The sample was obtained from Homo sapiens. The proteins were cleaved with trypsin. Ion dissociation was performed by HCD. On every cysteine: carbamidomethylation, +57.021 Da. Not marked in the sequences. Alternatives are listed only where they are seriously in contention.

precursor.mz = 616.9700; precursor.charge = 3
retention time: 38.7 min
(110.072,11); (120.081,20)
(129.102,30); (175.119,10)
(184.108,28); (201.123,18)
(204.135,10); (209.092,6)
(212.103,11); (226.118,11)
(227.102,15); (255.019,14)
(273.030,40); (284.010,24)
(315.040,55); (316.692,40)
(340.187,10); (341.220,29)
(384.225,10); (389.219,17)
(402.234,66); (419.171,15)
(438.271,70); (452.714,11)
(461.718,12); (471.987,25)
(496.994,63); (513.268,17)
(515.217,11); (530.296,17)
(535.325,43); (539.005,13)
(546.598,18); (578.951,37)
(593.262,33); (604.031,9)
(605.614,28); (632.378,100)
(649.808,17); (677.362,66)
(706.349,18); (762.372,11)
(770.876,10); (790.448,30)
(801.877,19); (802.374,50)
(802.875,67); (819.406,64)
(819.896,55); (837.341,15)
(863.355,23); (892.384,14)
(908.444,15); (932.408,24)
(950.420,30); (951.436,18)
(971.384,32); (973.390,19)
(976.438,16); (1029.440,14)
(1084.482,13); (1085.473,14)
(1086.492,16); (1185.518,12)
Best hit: NPPELIGVHCTHGFN[+0.9840]R (confidence 0.90)
Modified residues: deamidation on N15 | Bond coverage: 9 of 15 | From protein: mRNA-capping enzyme (RNGTT, O60942) | Taxon: Homo sapiens | Precursor neutral mass: 1847.888 Da | Order taken from the database: G7-V8, C10-N15
Identified fragments: y1 = 175.119, y7 = 892.384, y8 = 1029.440, y8 2+ = 515.217, y10 = 1185.518, y10 2+ = 593.262, y11 2+ = 649.808, y12 2+ = 706.349, y13 2+ = 770.876, y14 2+ = 819.406, y14 3+ = 546.598, y15 3+ = 578.951, b2 = 212.103, a2 = 184.108, imm H = 110.072, imm F = 120.081